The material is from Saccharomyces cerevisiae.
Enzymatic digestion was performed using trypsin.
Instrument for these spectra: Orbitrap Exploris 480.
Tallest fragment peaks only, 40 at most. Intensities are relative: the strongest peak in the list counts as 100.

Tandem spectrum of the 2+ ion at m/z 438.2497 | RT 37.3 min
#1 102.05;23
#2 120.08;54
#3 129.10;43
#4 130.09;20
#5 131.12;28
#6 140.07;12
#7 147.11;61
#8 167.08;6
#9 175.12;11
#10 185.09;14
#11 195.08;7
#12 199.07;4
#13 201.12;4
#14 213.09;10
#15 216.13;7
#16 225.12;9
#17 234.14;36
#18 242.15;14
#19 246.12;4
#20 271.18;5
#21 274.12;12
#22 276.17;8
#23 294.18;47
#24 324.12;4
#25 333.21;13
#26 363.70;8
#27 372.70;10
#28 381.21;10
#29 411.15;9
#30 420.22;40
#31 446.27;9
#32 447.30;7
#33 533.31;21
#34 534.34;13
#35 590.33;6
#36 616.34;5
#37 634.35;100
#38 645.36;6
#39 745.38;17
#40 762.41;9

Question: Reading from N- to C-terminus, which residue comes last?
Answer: Arginine, R.

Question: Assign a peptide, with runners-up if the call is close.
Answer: LQTSGTIR
ID confidence: near certain, 99%
Alternatives: nothing close

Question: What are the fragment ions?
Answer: {"175.12": "y1", "446.27": "y4", "533.31": "y5", "634.35": "y6", "762.41": "y7", "242.15": "b2", "271.18": "y2-NH3", "616.34": "y6-H2O", "745.38": "y7-NH3", "372.70": "y7-H2O²⁺", "225.12": "b2-NH3"}

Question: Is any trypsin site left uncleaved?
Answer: No, none.

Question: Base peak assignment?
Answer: m/z 634.35 = y6; the last 6 residues (TSGTIR), charge 1+.

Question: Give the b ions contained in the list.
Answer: b2.